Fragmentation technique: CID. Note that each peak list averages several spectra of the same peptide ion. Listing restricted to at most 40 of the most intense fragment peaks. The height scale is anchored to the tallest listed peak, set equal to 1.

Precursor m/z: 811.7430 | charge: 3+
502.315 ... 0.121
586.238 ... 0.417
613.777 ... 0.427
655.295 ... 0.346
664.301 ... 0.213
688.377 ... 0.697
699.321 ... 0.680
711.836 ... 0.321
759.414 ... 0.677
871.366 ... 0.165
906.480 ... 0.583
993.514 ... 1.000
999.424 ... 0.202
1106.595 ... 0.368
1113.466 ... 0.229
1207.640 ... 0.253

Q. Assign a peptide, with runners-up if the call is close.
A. AQQEEIGDGANLTISFAGELLEK - high, 99%

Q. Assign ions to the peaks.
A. y4 (502.315); b5 (586.238); y6 (688.377); b6 (699.321); y7 (759.414); b8 (871.366); y8 (906.480); y9 (993.514); b10 (999.424); y10 (1106.595); b11 (1113.466); y11 (1207.640)

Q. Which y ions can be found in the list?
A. y4, y6, y7, y8, y9, y10 and y11.

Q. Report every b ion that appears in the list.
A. b5, b6, b8, b10 and b11.

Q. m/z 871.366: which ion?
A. m/z 871.366 represents b8, namely the first 8 residues (AQQEEIGD), charge 1+.